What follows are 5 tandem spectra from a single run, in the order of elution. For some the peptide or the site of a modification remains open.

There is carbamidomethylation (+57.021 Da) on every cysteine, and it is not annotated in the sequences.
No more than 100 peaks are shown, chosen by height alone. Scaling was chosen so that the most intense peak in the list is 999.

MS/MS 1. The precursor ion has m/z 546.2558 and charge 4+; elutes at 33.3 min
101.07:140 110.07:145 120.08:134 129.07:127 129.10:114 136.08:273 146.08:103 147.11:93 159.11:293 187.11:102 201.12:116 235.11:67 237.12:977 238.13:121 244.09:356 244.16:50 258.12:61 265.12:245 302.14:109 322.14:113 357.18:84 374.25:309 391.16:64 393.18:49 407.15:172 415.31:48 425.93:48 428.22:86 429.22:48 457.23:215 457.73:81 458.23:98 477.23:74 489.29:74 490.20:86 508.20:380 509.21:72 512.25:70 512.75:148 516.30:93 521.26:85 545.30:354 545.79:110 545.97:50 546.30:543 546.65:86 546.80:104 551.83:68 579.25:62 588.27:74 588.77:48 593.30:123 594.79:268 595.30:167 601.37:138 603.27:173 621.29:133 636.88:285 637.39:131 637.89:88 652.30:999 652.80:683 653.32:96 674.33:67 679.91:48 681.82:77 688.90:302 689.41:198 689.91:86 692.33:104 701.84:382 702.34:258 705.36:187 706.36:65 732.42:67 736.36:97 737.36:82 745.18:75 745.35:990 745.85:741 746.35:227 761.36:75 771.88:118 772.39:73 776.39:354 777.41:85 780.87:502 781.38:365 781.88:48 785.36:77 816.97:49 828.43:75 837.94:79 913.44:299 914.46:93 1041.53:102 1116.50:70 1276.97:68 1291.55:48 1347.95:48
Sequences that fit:
1) TYGADLASVDFQHASEDARK selected as M+1, 90%
Modified residues: none
Calculated mass: 2180.0134 Da
Protein's organism: Homo sapiens
Order taken from the database: T1-Y2, S15-E16, A18-R19
Assigned peaks:
m/z 101.07: imm(Q)
m/z 110.07: imm(H)
m/z 120.08: imm(F)
m/z 129.07: int(GA)
m/z 129.10: y(1)-H2O
m/z 136.08: imm(Y)
m/z 147.11: y(1)
m/z 159.11: int(SV-CO)
m/z 187.11: int(SV)
m/z 237.12: a(2)
m/z 238.13: a(2) isotope
m/z 244.09: int(GAD)
m/z 265.12: b(2)
m/z 302.14: int(SVD)
m/z 322.14: b(3)
m/z 374.25: y(3)
m/z 391.16: int(DFQ)
m/z 393.18: b(4)
m/z 407.15: int(YGAD)
m/z 457.23: y(8)^2
m/z 457.73: y(8)^2 isotope
m/z 489.29: y(4)
m/z 490.20: b(5)-H2O
m/z 508.20: b(5)
m/z 512.25: y(9)-H2O^2
m/z 512.75: y(9)-NH3^2
m/z 521.26: y(9)^2
m/z 594.79: y(10)^2
m/z 595.30: y(10)^2 isotope
m/z 603.27: b(6)-H2O
m/z 621.29: b(6)
m/z 652.30: y(11)^2
m/z 652.80: y(11)^2 isotope
m/z 674.33: b(7)-H2O
m/z 692.33: b(7)
m/z 701.84: y(12)^2
m/z 702.34: y(12)^2 isotope
m/z 705.36: y(6)
m/z 706.36: y(6) isotope
m/z 736.36: y(13)-H2O^2
m/z 745.35: y(13)^2
m/z 745.85: y(13)^2 isotope
m/z 746.35: y(13)^2 2nd isotope
m/z 776.39: y(7)
m/z 780.87: y(14)^2
m/z 781.38: y(14)^2 isotope
m/z 781.88: y(14)^2 2nd isotope
m/z 828.43: y(15)-H2O^2
m/z 913.44: y(8)

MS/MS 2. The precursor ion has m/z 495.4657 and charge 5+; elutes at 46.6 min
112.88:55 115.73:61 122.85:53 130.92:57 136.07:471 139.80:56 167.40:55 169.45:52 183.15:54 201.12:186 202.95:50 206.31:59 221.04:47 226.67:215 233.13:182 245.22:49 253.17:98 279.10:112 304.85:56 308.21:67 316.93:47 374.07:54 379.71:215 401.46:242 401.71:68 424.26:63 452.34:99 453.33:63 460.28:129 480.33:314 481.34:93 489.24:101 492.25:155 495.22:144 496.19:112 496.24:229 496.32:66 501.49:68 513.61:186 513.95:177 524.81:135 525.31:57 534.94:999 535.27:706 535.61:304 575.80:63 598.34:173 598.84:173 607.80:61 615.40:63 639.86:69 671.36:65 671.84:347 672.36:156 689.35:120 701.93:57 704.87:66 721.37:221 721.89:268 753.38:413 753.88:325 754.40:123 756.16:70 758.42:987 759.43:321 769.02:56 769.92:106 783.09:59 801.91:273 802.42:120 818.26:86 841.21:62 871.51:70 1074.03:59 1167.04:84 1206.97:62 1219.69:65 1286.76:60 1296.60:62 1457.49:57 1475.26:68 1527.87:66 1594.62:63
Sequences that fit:
1) LRPLYDIPYM(+15.99)FEAREFLRK, 90%
Modified residues: oxidation on M10
Calculated mass: 2472.2988 Da
Protein's organism: Homo sapiens
Order taken from the database: L1-L4, Y5-D6, A13-K19
Assigned peaks:
m/z 136.07: imm(Y)
m/z 253.17: b(2)-NH3
m/z 279.10: int(YD)
m/z 379.71: b(6)^2
m/z 452.34: a(4)
m/z 460.28: y(7)^2
m/z 480.33: b(4)
m/z 524.81: y(8)^2
m/z 525.31: y(8)^2 isotope
m/z 534.94: y(12)^3
m/z 535.27: y(12)^3 isotope
m/z 535.61: y(12)^3 2nd isotope
m/z 598.34: y(9)^2
m/z 598.84: y(9)^2 isotope
m/z 671.84: y(10)^2
m/z 753.38: y(11)^2
m/z 753.88: y(11)^2 isotope
m/z 758.42: b(6)
m/z 759.43: b(6) isotope
m/z 801.91: y(12)^2
m/z 871.51: b(7)

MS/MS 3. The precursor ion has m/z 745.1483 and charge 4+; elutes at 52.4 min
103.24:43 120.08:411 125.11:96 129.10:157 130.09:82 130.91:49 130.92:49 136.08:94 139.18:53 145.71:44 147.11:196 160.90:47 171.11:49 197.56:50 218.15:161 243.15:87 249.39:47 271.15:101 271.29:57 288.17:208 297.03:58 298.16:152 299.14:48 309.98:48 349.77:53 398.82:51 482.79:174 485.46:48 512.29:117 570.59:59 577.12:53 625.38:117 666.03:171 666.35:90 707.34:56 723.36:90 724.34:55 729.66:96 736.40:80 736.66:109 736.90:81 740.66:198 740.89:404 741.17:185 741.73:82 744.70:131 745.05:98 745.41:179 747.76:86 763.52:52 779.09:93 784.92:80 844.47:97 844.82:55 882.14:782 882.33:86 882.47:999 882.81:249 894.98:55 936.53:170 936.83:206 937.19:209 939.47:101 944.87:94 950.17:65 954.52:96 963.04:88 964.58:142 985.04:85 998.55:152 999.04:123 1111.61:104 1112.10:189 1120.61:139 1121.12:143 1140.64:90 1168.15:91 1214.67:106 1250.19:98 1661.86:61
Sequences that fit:
1) (+42.01)-KYLYEIARRHPYFYAPELLFFAK, 90%
Modified residues: acetylation on the N-terminus
Calculated mass: 2976.5691 Da
Protein's organism: Homo sapiens
Order taken from the database: L3-A15, P16-L18
Assigned peaks:
m/z 120.08: imm(F)
m/z 129.10: y(1)-H2O
m/z 130.09: y(1)-NH3
m/z 136.08: imm(Y)
m/z 147.11: y(1)
m/z 171.11: b(1)
m/z 218.15: y(2)
m/z 482.79: y(8)^2
m/z 512.29: y(4)
m/z 625.38: y(5)
m/z 740.89: p-NH3^4
m/z 882.14: y(21)^3
m/z 882.47: y(21)^3 isotope
m/z 882.81: y(21)^3 2nd isotope
m/z 1111.61: y(18)-NH3^2

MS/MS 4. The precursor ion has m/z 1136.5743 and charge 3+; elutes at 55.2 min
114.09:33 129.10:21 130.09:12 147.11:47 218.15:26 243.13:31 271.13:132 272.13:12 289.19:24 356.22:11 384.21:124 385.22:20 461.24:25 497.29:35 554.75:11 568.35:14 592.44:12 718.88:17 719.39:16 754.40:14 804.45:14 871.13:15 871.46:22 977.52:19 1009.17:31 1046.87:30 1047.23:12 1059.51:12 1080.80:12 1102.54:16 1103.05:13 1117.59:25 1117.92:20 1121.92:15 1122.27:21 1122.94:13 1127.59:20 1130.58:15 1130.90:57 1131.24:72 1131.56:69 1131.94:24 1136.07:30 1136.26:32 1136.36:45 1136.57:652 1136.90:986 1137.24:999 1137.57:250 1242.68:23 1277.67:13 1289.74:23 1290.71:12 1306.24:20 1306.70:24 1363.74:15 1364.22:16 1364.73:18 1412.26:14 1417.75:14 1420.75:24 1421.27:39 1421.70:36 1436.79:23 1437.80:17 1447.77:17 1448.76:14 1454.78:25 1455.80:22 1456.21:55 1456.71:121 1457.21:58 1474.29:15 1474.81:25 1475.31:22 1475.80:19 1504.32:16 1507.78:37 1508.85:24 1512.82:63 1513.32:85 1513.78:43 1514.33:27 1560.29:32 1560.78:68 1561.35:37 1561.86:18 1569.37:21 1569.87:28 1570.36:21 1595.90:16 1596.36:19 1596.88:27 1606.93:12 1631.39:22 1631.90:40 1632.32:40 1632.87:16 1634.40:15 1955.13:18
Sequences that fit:
1) (+42.01)-VEIIANDQGNRTTPSYVAFTDTERLIGDAAK, 90%
Modified residues: acetylation on the N-terminus
Calculated mass: 3406.7005 Da
Order taken from the database: V1-E2, A5-V17, F19-I26, G27-D28
Assigned peaks:
m/z 114.09: a(1)
m/z 129.10: y(1)-H2O
m/z 130.09: y(1)-NH3
m/z 147.11: y(1)
m/z 218.15: y(2)
m/z 243.13: a(2)
m/z 271.13: b(2)
m/z 272.13: b(2) isotope
m/z 289.19: y(3)
m/z 356.22: a(3)
m/z 384.21: b(3)
m/z 385.22: b(3) isotope
m/z 461.24: y(5)
m/z 497.29: b(4)
m/z 718.88: y(13)^2
m/z 754.40: y(14)^2
m/z 1130.58: p-H2O^3
m/z 1130.90: p-NH3^3
m/z 1131.24: p-NH3^3 isotope
m/z 1136.57: p^3
m/z 1136.90: p^3 isotope
m/z 1137.24: p^3 2nd isotope
m/z 1137.57: p^3 3rd isotope
m/z 1456.21: y(27)^2
m/z 1456.71: y(27)^2 isotope
m/z 1457.21: y(27)^2 2nd isotope
m/z 1507.78: y(14)
m/z 1560.29: b(28)^2
m/z 1560.78: y(29)-NH3^2

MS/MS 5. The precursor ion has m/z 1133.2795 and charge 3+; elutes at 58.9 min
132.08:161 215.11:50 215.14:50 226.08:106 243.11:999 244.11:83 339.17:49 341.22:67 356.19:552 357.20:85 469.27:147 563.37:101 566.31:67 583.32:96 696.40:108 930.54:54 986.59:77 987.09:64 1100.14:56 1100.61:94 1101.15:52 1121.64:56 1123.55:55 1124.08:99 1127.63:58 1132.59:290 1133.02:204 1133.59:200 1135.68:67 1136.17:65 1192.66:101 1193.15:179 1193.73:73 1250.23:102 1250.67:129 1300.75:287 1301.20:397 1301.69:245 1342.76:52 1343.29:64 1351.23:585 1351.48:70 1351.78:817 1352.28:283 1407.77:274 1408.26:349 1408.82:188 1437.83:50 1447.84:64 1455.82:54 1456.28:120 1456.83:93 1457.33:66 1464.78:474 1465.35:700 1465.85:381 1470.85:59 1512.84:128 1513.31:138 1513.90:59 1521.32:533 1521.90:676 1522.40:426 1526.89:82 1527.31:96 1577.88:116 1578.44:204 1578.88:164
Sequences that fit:
1) NQILNLTTDNANILLQIDNARLAADDFRLK selected as M+1, 60%
Assigned peaks:
m/z 215.11: a(2)
m/z 215.14: int(LT)
m/z 226.08: b(2)-NH3
m/z 243.11: b(2)
m/z 244.11: b(2) isotope
m/z 339.17: b(3)-NH3
m/z 341.22: int(ILN)
m/z 356.19: b(3)
m/z 357.20: b(3) isotope
m/z 469.27: b(4)
m/z 563.37: y(4)
m/z 583.32: b(5)
m/z 696.40: b(6)
m/z 1192.66: y(21)^2
m/z 1193.15: y(21)^2 isotope
m/z 1351.23: y(24)^2
m/z 1407.77: y(25)^2
m/z 1408.26: y(25)^2 isotope
m/z 1456.28: y(26)-NH3^2
m/z 1464.78: y(26)^2
m/z 1512.84: y(27)-NH3^2
m/z 1521.32: y(27)^2
m/z 1577.88: y(28)^2

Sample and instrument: This one is from Homo sapiens. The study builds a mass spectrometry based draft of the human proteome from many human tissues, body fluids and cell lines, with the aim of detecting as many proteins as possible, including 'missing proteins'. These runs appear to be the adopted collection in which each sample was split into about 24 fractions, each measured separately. Proteolytic enzyme: trypsin. Fragmentation = HCD.